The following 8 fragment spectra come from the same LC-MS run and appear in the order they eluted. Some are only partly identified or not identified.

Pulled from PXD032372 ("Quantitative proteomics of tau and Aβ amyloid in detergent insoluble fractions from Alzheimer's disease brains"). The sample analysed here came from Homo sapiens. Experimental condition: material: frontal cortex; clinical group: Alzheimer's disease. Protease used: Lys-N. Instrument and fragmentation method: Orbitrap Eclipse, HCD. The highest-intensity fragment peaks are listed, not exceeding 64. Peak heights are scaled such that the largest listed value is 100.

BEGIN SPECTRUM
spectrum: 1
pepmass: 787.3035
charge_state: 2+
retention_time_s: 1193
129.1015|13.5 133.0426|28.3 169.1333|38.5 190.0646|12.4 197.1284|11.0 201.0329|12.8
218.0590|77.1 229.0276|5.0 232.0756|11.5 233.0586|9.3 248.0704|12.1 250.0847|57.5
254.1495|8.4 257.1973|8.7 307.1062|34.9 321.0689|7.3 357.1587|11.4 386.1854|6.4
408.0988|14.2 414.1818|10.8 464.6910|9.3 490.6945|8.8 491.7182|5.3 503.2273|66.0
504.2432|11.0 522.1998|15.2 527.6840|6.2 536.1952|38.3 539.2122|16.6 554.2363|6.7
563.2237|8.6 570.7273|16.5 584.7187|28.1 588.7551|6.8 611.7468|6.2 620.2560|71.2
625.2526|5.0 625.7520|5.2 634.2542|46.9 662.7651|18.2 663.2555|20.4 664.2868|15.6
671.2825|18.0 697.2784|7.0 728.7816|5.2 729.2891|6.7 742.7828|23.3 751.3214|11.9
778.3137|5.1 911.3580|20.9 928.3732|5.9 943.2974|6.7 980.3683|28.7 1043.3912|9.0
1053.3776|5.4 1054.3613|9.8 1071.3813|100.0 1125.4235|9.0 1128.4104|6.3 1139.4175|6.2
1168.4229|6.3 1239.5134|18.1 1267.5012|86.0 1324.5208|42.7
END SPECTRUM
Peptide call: KKSC[+57.0215]C[+57.0215]SC[+57.0215]C[+57.0215]PVGC[+57.0215]A, probability 99%
Mods: carbamidomethylation on C4, carbamidomethylation on C5, carbamidomethylation on C7, carbamidomethylation on C8 and carbamidomethylation on C12 | Elemental formula: C58H100N20O21S5 | Bonds covered: 9 of 12 | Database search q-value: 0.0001 | Neutral mass: 1572.592 Da
Fragment ions: Imm-C(cam) at 133.0426 | int(PV-CO) at 169.1333 | int(GC[+57.0215]-CO) at 190.0646 | int(PV) at 197.1284 | int(GC[+57.0215]) at 218.0590 | y2-H2O at 232.0756 | int(SC[+57.0215]) at 248.0704 | y2 at 250.0847 | int(PVG) at 254.1495 | b2 at 257.1973 | y3 at 307.1062 | int(C[+57.0215]C[+57.0215]) at 321.0689 | int(C[+57.0215]PV) at 357.1587 | int(SC[+57.0215]C[+57.0215]) at 408.0988 | int(C[+57.0215]PVG) at 414.1818 | y5 at 503.2273 | b8-NH3++ at 527.6840 | b8++ at 536.1952 | b9++ at 584.7187 | b10-H2O++ at 625.2526 | b10-H2O++ 13C at 625.7520 | b10++ at 634.2542 | b11++ at 662.7651 | y6 at 663.2555 | b5 at 664.2868 | b12++ at 742.7828 | b6 at 751.3214 | b7 at 911.3580 | a8 at 1043.3912 | b8-H2O at 1053.3776 | b8-NH3 at 1054.3613 | b8 at 1071.3813 | b9 at 1168.4229 | a10 at 1239.5134 | b10 at 1267.5012 | b11 at 1324.5208

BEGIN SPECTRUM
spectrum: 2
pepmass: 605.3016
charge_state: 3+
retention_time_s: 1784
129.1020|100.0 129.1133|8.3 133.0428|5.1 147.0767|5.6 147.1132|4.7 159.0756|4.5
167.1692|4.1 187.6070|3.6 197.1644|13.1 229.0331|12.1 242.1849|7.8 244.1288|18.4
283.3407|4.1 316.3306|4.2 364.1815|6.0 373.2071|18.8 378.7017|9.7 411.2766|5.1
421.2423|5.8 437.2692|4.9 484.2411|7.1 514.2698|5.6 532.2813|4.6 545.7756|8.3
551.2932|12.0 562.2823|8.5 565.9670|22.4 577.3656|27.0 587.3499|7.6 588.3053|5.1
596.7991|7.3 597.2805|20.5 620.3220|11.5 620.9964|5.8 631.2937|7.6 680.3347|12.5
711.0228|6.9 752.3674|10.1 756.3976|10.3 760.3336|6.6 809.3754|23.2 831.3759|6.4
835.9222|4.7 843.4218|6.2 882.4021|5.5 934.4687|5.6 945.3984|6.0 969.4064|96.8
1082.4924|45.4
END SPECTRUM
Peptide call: KNRDLEINAEEEPEK, probability 90%
Mods: none | Elemental formula: C75H124N22O30 | Bonds covered: 8 of 14 | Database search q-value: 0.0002 | Protein's organism: Homo sapiens | Neutral mass: 1812.883 Da
Fragment ions: y1-H2O at 129.1020 | Imm-R at 129.1133 | y1 at 147.1132 | y3 at 373.2071 | b6++ at 378.7017 | y4-H2O at 484.2411 | b4 at 514.2698 | y5 at 631.2937 | b6 at 756.3976 | y6 at 760.3336 | y7 at 831.3759 | y8 at 945.3984
Further peaks fit a co-eluting peptide: KIC[+57.0215]EEAFARS [z=2] - b2 at 242.1849 | y5 at 551.2932 | y6 at 680.3347 | y7 at 809.3754 | y8 at 969.4064 | y9 at 1082.4924

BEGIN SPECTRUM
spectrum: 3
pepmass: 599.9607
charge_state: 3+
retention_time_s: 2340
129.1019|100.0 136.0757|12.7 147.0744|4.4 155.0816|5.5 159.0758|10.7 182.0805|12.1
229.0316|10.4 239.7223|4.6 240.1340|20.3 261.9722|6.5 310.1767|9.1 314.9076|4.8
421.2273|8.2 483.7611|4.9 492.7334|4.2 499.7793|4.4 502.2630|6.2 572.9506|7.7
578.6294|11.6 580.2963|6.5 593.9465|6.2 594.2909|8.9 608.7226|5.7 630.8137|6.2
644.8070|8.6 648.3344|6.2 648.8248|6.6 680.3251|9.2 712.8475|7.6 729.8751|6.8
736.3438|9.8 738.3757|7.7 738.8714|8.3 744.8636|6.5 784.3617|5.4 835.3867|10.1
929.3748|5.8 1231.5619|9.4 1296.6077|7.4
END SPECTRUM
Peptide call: KEEIERM[+15.9949]VQEAEKY, probability 90%
Mods: oxidation on M7 | Elemental formula: C76H124N20O28S | Bonds covered: 6 of 13 | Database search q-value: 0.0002 | Protein's organism: Homo sapiens | Neutral mass: 1796.860 Da
Fragment ions: Imm-Y at 136.0757 | y1 at 182.0805 | b2-H2O at 240.1340 | y2 at 310.1767 | parent-CH4SO+++ at 578.6294 | b9++ at 580.2963 | parent-H2O+++ at 593.9465 | parent-NH3+++ at 594.2909 | b10++ at 644.8070 | b11++ at 680.3251 | b12-NH3++ at 736.3438 | b12++ at 744.8636 | y13++ at 835.3867

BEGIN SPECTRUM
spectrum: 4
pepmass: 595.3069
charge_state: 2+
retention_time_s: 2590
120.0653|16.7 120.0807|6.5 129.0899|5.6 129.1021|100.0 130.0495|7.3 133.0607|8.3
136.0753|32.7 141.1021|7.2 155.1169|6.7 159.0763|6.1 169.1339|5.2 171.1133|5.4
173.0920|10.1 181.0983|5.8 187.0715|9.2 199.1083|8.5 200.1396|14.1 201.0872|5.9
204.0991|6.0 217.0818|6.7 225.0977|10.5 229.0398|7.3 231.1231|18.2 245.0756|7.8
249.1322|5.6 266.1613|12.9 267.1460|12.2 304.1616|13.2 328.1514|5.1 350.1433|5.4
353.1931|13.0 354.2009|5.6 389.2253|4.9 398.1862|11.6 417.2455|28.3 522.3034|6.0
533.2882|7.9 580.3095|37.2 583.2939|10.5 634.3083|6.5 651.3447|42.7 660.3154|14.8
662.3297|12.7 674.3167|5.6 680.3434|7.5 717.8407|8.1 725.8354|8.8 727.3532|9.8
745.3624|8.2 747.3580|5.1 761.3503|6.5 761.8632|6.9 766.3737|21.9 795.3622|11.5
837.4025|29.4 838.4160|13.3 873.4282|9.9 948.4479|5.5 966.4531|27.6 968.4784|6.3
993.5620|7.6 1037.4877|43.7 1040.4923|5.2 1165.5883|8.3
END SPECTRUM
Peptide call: KLM[+15.9949]PMQQIAN, probability 75% or KLMPM[+15.9949]QQIAN, probability 10%
The peaks do not settle the modification site.
Protein's organism: Homo sapiens | Neutral mass: 1188.599 Da
Fragment ions (first sequence): y1 at 133.0607 | y2-NH3 at 187.0715 | y2 at 204.0991 | b3 at 389.2253 | b6-H2O at 727.3532 | b6 at 745.3624 | b7 at 873.4282
Further peaks fit a co-eluting peptide: KHSPTEDEESAKAEADAYIRE [z=4] - b2 at 266.1613 | y2 at 304.1616 | b3 at 353.1931 | y3 at 417.2455 | y4 at 580.3095 | y5 at 651.3447 | y6 at 766.3737 | b7 at 795.3622 | y8 at 966.4531 | y9 at 1037.4877 | y10 at 1165.5883

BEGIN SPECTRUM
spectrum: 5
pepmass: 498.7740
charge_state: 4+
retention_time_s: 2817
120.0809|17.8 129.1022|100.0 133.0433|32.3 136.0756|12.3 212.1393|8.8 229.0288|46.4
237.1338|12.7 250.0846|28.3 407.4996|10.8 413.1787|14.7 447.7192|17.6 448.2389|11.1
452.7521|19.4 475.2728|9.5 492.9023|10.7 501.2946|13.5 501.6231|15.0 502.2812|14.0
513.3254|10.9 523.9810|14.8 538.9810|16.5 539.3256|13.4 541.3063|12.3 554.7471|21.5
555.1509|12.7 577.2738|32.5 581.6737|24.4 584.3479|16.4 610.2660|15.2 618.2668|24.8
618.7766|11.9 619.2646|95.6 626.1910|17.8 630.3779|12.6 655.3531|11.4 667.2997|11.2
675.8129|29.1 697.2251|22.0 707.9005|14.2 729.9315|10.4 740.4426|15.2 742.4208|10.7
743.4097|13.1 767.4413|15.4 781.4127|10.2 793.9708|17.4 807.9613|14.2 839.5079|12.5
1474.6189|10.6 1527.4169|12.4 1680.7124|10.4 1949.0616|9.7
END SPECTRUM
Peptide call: KTVSTLHHVLQRTIQC[+57.0215]A, probability 90%
Mods: carbamidomethylation on C16 | Elemental formula: C85H146N28O25S | Bonds covered: 7 of 16 | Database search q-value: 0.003 | Protein's organism: Homo sapiens | Neutral mass: 1991.067 Da
Fragment ions: Imm-C(cam) at 133.0433 | b2-H2O at 212.1393 | y2 at 250.0846 | b8++ at 452.7521 | b13+++ at 501.2946 | b9++ at 502.2812 | b14+++ at 538.9810 | b15+++ at 581.6737 | b6 at 630.3779 | b13-H2O++ at 742.4208 | b7 at 767.4413 | b14++ at 807.9613

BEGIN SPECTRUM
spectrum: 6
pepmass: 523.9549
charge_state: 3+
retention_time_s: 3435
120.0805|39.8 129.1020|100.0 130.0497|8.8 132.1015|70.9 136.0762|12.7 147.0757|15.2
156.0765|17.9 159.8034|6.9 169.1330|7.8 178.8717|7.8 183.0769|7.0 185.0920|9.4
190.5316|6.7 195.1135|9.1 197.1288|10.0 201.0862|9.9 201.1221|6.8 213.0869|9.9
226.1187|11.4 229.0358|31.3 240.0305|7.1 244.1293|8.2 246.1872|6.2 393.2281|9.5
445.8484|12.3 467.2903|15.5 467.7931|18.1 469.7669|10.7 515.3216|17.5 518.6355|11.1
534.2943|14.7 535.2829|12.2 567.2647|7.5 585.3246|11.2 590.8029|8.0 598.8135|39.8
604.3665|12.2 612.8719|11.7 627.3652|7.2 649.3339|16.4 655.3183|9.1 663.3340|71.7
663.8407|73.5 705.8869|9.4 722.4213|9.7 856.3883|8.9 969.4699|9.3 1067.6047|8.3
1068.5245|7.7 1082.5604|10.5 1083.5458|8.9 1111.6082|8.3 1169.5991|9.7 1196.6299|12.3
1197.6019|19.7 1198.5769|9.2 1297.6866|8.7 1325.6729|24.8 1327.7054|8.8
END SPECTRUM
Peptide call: KDIIRQPSEEEII, probability 99%
Mods: none | Elemental formula: C68H116N18O24 | Bonds covered: 6 of 12 | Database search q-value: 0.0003 | Protein's organism: Homo sapiens | Neutral mass: 1568.843 Da
Fragment ions: y1 at 132.1015 | b2-H2O at 226.1187 | b2 at 244.1293 | b8++ at 469.7669 | b9++ at 534.2943 | b10++ at 598.8135 | b11++ at 663.3340 | b11++ 13C at 663.8407 | b9 at 1067.6047 | y9-H2O at 1082.5604 | y9-NH3 at 1083.5458 | b10 at 1196.6299 | b11 at 1325.6729

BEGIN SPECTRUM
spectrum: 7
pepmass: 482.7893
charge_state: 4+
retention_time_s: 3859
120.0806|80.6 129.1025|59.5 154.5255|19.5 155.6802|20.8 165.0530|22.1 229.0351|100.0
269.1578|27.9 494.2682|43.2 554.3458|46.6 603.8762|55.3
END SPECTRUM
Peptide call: KKLLERLPEVEVPQHL, probability 90%
Mods: none | Elemental formula: C88H150N24O24 | Bonds covered: 5 of 15 | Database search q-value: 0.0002 | Protein's organism: Homo sapiens | Neutral mass: 1927.128 Da
Fragment ions: b2++ at 129.1025 | y2 at 269.1578 | y4 at 494.2682 | b9++ at 554.3458 | b10++ at 603.8762

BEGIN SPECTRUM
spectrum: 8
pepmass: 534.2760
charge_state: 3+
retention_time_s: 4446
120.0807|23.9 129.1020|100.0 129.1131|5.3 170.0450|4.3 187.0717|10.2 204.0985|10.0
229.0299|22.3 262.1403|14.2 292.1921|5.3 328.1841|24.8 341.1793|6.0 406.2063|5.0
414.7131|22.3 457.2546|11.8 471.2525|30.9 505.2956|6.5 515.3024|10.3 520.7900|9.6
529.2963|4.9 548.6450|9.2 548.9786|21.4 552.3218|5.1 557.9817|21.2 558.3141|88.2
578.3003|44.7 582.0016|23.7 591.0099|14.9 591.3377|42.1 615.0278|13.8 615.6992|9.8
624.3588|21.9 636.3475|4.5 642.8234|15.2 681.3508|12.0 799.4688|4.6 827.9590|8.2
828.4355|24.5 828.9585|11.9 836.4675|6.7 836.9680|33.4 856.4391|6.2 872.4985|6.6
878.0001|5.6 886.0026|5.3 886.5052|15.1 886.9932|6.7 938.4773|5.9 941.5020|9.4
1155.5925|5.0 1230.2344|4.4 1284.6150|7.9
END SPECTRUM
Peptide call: KAALC[+57.0215]HFIVDELNA, probability 99%
Mods: carbamidomethylation on C5 | Elemental formula: C71H113N19O21S | Bonds covered: 7 of 13 | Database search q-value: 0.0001 | Protein's organism: Homo sapiens | Neutral mass: 1599.806 Da
Fragment ions: Imm-F at 120.0807 | y2-NH3 at 187.0717 | y2 at 204.0985 | int(IVD) at 328.1841 | b6++ at 341.1793 | b7-NH3++ at 406.2063 | b7++ at 414.7131 | b8++ at 471.2525 | b9++ at 520.7900 | b10++ at 578.3003 | b11++ at 642.8234 | b6 at 681.3508 | b8 at 941.5020 | b10 at 1155.5925